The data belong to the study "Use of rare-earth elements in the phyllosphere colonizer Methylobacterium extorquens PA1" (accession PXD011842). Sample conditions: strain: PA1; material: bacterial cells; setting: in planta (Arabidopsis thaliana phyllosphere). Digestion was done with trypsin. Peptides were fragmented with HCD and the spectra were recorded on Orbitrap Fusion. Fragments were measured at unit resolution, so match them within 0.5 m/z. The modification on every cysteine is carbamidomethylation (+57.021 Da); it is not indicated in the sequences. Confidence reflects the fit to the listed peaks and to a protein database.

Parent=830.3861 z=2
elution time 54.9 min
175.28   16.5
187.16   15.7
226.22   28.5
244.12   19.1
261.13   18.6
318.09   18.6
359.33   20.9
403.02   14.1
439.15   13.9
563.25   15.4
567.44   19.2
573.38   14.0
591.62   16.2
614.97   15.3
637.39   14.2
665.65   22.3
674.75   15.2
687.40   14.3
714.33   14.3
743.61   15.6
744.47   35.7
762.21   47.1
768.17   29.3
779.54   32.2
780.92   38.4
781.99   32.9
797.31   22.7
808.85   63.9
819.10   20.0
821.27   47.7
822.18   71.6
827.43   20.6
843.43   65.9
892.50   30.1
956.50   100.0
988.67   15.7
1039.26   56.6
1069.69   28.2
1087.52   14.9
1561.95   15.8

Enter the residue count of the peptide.
Peptide length = 14 residues.

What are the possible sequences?
SGEGPYILEM[+15.9949]QTYR - confident, 99%

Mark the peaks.
175.28 -> y1+; 567.44 -> y4+; 573.38 -> b6-H2O+; 665.65 -> y10++; 714.33 -> y5+; 821.27 -> precursor-H2O++; 843.43 -> y6+; 956.50 -> y7+; 1069.69 -> y8+

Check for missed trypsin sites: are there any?
Zero missed sites.